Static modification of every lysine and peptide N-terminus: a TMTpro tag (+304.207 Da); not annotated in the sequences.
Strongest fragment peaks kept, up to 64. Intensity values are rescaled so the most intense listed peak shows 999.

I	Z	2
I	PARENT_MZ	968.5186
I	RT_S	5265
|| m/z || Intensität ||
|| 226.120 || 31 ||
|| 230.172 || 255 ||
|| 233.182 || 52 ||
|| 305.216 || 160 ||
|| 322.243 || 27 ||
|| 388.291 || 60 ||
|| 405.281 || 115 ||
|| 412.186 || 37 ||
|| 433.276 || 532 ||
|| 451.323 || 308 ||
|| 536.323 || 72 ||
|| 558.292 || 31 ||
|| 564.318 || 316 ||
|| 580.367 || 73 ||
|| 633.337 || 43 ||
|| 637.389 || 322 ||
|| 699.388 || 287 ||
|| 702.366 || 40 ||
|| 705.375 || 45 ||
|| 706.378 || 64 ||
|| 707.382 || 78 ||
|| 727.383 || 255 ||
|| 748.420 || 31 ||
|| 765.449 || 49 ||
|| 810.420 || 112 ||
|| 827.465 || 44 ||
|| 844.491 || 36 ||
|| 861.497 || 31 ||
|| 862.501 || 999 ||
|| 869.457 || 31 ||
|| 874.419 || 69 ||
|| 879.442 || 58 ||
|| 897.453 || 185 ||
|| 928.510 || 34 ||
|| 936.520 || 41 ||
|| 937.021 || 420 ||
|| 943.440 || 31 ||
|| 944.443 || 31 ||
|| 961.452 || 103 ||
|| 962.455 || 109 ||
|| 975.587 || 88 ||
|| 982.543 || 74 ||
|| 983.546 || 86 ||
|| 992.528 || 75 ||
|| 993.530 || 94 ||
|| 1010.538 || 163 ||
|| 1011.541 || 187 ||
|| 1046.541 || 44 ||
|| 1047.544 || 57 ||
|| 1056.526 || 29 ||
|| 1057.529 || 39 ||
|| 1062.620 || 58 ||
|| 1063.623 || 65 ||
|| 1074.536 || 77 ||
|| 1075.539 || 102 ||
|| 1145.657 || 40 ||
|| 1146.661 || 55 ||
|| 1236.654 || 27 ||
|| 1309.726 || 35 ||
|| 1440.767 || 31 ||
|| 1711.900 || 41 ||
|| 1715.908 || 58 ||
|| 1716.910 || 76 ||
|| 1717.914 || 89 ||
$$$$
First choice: QMYM[Oxidation]SLPQGEK 0.99
Precursor error: +7.0 ppm; Matched intensity: 72%; Backbone bonds with an ion: 10 of 10; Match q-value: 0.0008
Peak identities: 226.120 = PQ internal, 305.216 = tag ion, 405.281 = a(1)+, 412.186 = PQGE internal, 433.276 = b(1)+, 451.323 = y(1)+, 536.323 = a(2)+, 564.318 = b(2)+, 580.367 = y(2)+, 637.389 = y(3)+, 699.388 = a(3)+, 727.383 = b(3)+, 748.420 = y(4)-NH3+, 765.449 = y(4)+, 810.420 = b(4)-CH4SO+, 844.491 = y(5)-H2O+, 862.501 = y(5)+, 874.419 = b(4)+, 897.453 = b(5)-CH4SO+, 936.520 = precursor-CH4SO++, 943.440 = b(5)-H2O+, 944.443 = b(5)-H2O+ 13C, 961.452 = b(5)+, 962.455 = b(5)+ 13C, 975.587 = y(6)+, 1010.538 = b(6)-CH4SO+, 1011.541 = b(6)-CH4SO+ 13C, 1046.541 = a(6)+, 1047.544 = a(6)+ 13C, 1056.526 = b(6)-H2O+, 1062.620 = y(7)+, 1063.623 = y(7)+ 13C, 1074.536 = b(6)+, 1075.539 = b(6)+ 13C, 1145.657 = y(8)-CH4SO+, 1146.661 = y(8)-CH4SO+ 13C

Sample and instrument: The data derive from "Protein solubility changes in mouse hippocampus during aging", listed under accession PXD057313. Taxonomy: Mus musculus. Experimental condition: run type: fraction series; material: hippocampus; fraction: 9. The proteins underwent trypsin digestion. Instrument and fragmentation method: Orbitrap Exploris 480, HCD.